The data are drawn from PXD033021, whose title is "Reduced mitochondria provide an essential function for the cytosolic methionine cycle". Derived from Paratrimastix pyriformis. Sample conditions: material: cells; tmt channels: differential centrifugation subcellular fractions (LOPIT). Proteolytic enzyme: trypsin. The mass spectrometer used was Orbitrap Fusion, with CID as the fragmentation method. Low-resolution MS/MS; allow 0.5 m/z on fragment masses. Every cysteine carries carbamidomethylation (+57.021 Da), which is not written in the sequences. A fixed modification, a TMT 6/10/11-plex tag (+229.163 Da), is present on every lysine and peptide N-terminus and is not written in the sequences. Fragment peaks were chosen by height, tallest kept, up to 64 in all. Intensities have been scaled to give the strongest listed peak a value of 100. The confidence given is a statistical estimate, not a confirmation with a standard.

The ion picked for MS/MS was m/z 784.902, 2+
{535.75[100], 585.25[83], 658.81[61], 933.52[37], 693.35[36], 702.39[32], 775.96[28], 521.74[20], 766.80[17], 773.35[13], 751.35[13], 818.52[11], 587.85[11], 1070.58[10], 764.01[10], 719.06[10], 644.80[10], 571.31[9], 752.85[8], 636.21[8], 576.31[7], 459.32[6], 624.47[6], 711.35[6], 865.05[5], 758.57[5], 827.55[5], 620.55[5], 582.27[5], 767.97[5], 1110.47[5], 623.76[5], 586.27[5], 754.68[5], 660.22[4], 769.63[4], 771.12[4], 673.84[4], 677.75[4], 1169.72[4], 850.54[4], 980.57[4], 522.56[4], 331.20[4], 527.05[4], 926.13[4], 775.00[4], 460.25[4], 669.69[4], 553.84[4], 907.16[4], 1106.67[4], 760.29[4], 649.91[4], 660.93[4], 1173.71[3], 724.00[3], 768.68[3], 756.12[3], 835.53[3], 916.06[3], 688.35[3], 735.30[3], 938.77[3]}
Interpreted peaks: 751.35 is y6 | 850.54 is y7 | 1110.47 is y9 | 331.20 is b1 | 459.32 is b2 | 818.52 is b5 | 933.52 is b6 | 1070.58 is b7 | 535.75 is b7²⁺ | 1169.72 is b8 | 585.25 is b8²⁺ | 658.81 is b9²⁺ | 702.39 is b4-NH3 or b10²⁺ | 775.96 is precursor-H2O²⁺
Putative peptide: TQPYVDHVFSF
Probability: 0.99
Also possible: none found
Molecular formula: C72[13C]4H106N15[15N]O20; Share of listed intensity explained: 56%; Bonds covered: 8 of 10; Protein: Ribosome biogenesis protein BRX1 (PAPYR_2940, A0ABQ8USL6); Residues: 145-155; Specificity: one end was not made by the enzyme